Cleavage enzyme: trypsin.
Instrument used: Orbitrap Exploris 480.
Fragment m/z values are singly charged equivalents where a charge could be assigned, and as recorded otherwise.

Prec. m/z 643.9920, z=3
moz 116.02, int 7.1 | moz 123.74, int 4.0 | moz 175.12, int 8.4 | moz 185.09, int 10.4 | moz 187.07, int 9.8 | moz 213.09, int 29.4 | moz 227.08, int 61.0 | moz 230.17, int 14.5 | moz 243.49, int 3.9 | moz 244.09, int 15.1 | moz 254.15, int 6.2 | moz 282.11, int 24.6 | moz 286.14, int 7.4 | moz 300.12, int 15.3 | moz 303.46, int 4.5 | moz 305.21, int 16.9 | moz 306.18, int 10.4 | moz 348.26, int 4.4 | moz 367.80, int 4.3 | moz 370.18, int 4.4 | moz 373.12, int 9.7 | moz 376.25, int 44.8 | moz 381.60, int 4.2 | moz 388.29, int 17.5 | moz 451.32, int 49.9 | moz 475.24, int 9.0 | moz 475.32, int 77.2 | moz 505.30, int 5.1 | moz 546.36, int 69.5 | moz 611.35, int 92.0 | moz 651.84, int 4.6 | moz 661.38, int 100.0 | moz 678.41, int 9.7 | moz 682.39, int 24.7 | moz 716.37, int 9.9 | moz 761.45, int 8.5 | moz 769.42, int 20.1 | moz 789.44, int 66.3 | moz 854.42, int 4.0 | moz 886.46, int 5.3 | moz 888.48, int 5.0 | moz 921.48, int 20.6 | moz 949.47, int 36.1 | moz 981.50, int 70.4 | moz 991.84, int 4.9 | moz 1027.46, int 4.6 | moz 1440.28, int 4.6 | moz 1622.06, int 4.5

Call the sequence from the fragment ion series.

The neutral mass is 1928.954 Da for the 3+ precursor at m/z 643.9920.

y ladder as read from the C-terminus, with water plus a proton (19.018) as the base:
y1 451.32: +432.30 = K(+304.21)
y2 611.35: +160.03 = C(+57.02)
y3 682.39: +71.04 = A
y4 769.42: +87.03 = S
y6 981.50: +212.08 = a gap consistent with D + P
MH+ - last y ion: 948.46 = a stretch of undetermined residues

b series, N-terminal residue first, counted from a proton (1.007):
b1 376.25: +375.24 = A with the terminal +304.21
b2 475.32: +99.07 = V
b3 546.36: +71.04 = A
b4 661.38: +115.02 = D
b5 789.44: +128.06 = Q
b6 949.47: +160.03 = C(+57.02)

These steps get as far as [TMTpro]-AVADQC[Carbamidomethyl]<gap 212.08>SAC[Carbamidomethyl]K[TMTpro], leaving the gaps open.

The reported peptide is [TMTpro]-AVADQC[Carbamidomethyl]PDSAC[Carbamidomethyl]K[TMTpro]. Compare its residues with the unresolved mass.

212.08 Da is PD, whose residues add up to 212.080.
Its calculated mass is 1928.958 Da, and the precursor gives 1928.954.

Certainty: 0.99
Fragment annotation: 185.09 is internal-PD-CO; 187.07 is internal-AD; 213.09 is internal-PD; 244.09 is internal-DQ; 282.11 is internal-PDS-H2O; 286.14 is internal-VAD; 300.12 is internal-PDS; 305.21 is intact tag; 306.18 is y2++; 348.26 is a1; 373.12 is internal-C[Carbamidomethyl]PD; 376.25 is b1; 451.32 is y1; 475.32 is b2; 546.36 is b3; 611.35 is y2; 661.38 is b4; 682.39 is y3; 761.45 is a5; 769.42 is y4; 789.44 is b5; 921.48 is a6; 949.47 is b6; 981.50 is y6